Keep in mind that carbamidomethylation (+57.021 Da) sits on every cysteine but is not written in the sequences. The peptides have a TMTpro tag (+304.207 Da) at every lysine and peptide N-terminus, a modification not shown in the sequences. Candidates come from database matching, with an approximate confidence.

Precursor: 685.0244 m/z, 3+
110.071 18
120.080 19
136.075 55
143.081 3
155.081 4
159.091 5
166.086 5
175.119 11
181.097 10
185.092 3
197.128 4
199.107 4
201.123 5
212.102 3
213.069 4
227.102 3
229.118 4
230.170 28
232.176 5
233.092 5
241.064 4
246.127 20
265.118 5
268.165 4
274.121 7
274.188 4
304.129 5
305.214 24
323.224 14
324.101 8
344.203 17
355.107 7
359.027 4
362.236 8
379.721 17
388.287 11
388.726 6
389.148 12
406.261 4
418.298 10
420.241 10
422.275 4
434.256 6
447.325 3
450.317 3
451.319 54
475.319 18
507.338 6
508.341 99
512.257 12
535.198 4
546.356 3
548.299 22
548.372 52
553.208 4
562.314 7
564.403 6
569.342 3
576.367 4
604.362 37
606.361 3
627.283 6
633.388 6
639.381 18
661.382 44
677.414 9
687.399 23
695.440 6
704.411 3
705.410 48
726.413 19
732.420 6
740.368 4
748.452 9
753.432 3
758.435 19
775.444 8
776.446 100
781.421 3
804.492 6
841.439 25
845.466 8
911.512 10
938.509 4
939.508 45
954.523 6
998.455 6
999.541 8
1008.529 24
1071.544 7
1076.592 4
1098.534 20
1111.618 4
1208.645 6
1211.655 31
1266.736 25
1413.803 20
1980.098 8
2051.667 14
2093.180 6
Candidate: GLETAYCIDSMGK
Probability correct: 99%
Modified residues: only the fixed ones | Precursor mass error: -0.2 ppm | Matched intensity: 50% | Measured neutral mass: 2052.051 Da | Order not fixed by the main ion series: none
Marked peaks:
immonium Y	136.075
internal ID-CO	201.123
internal ID	229.118
internal CI-CO	246.127
internal CI	274.121
tag ion	305.214
internal YC	324.101
b1+	362.236
internal CID	389.148
a2+	447.325
y1+	451.319
b2+	475.319
y2+	508.341
a3+	576.367
b3+	604.362
y3+	639.381
a4+	677.414
b4-H2O+	687.399
b4+	705.410
y4+	726.413
a5+	748.452
b5-H2O+	758.435
b5+	776.446
y5+	841.439
a6+	911.512
b6+	939.508
y6+	954.523

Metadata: Taxonomy: Mus musculus. Digestion: trypsin. The mass spectrometer was Orbitrap Fusion Lumos.